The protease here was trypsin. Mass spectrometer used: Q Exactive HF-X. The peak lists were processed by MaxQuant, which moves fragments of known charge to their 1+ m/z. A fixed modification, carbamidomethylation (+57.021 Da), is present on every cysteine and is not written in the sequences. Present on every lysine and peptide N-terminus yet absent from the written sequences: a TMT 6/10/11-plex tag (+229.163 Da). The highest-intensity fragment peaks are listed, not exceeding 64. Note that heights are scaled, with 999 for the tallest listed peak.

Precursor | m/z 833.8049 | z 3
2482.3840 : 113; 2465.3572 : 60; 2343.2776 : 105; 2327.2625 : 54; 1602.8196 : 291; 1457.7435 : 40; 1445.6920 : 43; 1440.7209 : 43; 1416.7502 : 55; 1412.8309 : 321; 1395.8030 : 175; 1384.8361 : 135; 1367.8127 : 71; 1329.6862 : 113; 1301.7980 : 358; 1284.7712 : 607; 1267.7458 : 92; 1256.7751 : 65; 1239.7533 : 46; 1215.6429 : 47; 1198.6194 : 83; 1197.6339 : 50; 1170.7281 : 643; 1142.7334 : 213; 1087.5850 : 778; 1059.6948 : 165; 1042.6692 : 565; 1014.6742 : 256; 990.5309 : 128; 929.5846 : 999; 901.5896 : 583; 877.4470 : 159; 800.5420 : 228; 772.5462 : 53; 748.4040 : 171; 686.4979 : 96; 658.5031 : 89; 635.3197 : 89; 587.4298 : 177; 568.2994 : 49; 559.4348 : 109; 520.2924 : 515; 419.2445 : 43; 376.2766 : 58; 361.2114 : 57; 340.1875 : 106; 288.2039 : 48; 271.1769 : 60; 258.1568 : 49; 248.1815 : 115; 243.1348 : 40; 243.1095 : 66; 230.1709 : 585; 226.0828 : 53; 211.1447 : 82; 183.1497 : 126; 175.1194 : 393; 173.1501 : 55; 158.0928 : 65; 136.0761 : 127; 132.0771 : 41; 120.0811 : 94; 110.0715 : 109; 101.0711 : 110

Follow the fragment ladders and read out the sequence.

Precursor m/z 833.8049 at 3+ works out to 2498.393 Da neutral mass.

Stepping through the y ions from the C-terminus, beginning from water plus a proton (19.018):
y1 175.1194: +156.1016 = R
y2 288.2039: +113.0845 = L/I
y3 419.2445: +131.0406 = M
y4 520.2924: +101.0479 = T
y5 635.3197: +115.0273 = D
y6 748.4040: +113.0843 = L/I
y7 877.4470: +129.0430 = E
y8 990.5309: +113.0839 = L/I
y9 1087.5850: +97.0541 = P
y10 1215.6429: +128.0579 = Q
y11 1329.6862: +114.0433 = N
y12 1457.7435: +128.0573 = Q
Final y -> MH+: 1041.66 = a gap, left open

From the N-terminus, the b series, with one proton (1.007) as its origin:
b1 587.4298: +586.4225 = K(+229.16) with the terminal +229.16
b2 686.4979: +99.0681 = V
b3 800.5420: +114.0441 = N
b4 929.5846: +129.0426 = E
b5 1042.6692: +113.0846 = L/I
b6 1170.7281: +128.0589 = Q
b7 1284.7712: +114.0431 = N
b8 1412.8309: +128.0597 = Q

Answer: the peptide is KVNELQNQPLELDTMLR, with calculated mass 2498.393 Da. Caveat: nothing in these steps tells L from I.

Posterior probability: 0.99
Fragment matches:
m/z 175.1194: y1
m/z 288.2039: y2
m/z 419.2445: y3
m/z 520.2924: y4
m/z 635.3197: y5
m/z 748.4040: y6
m/z 877.4470: y7
m/z 990.5309: y8
m/z 1087.5850: y9
m/z 1215.6429: y10
m/z 1329.6862: y11
m/z 1457.7435: y12
m/z 587.4298: b1
m/z 686.4979: b2
m/z 800.5420: b3
m/z 929.5846: b4
m/z 1042.6692: b5
m/z 1170.7281: b6
m/z 1284.7712: b7
m/z 1412.8309: b8
m/z 158.0928: y1-NH3
m/z 271.1769: y2-NH3
m/z 1197.6339: y10-H2O
m/z 1198.6194: y10-NH3
m/z 1440.7209: y12-NH3
m/z 1267.7458: b7-NH3
m/z 1395.8030: b8-NH3
m/z 559.4348: a1
m/z 658.5031: a2
m/z 772.5462: a3
m/z 901.5896: a4
m/z 1014.6742: a5
m/z 1142.7334: a6
m/z 1256.7751: a7
m/z 1384.8361: a8
m/z 183.1497: internal-PL-CO
m/z 211.1447: internal-PL
m/z 243.1095: internal-QN
m/z 243.1348: internal-EL
m/z 340.1875: internal-PLE
m/z 568.2994: internal-PLELD
m/z 101.0711: imm. Q
m/z 230.1709: cleaved tag